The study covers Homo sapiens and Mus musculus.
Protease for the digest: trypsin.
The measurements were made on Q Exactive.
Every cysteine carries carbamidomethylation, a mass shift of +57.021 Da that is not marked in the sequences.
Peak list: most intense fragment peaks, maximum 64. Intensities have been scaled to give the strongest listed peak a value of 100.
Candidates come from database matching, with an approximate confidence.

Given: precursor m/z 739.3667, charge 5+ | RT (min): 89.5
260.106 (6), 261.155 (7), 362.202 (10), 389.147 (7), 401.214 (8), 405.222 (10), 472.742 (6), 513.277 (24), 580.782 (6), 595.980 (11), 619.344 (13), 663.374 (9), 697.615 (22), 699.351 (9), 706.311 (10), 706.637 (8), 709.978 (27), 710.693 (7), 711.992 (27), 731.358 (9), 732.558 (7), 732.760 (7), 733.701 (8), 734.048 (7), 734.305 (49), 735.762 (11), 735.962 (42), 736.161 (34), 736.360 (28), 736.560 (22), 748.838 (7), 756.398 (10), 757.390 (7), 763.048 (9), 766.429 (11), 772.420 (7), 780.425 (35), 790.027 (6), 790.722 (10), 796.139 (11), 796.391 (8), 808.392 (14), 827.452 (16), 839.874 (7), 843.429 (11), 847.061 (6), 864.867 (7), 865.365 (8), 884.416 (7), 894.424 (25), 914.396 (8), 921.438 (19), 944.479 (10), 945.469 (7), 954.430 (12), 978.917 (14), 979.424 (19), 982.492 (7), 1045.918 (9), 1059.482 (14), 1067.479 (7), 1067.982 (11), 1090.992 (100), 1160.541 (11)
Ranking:
* QLRDWKSQLAVPHPETQDSSTQTDTSHSGITNK	99%
Modified residues: none | Precursor mass error: +3.9 ppm | Explained intensity: 45% | Bonds covered: 16 of 32 | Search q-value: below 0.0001 | Organism: Homo sapiens | Observed mass: 3691.797 Da | Order not fixed by the main ion series: Q1-D4, S7-Q8, L9-V11, P12-H13, P14-E15, T16-Q17, S19-Q22, T23-D24, S28-I30, N32-K33
Interpreted peaks:
| m/z | ion |
|---|---|
| 261.16 | y2 |
| 362.20 | y3 |
| 405.22 | b6-H2O^2 |
| 472.74 | y9^2 |
| 513.28 | b4 |
| 580.78 | y11^2 |
| 595.98 | b15^3 |
| 619.34 | y6 |
| 663.37 | b11^2 |
| 699.35 | b5 |
| 710.69 | b18^3 |
| 711.99 | y20^3 |
| 735.76 | prec-H2O^5 |
| 735.96 | prec-NH3^5 |
| 736.16 | prec-NH3^5 M+1 |
| 736.36 | prec-NH3^5 M+2 |
| 736.56 | prec-NH3^5 M+3 |
| 756.40 | y7 |
| 780.43 | b13^2 |
| 790.03 | y22^3 |
| 827.45 | b6 |
| 839.87 | y16^2 |
| 843.43 | y8 |
| 884.42 | y25^3 |
| 944.48 | y9 |
| 954.43 | y18^2 |
| 1067.48 | y20^2 |
| 1067.98 | y20^2 M+1 |
| 1160.54 | y11 |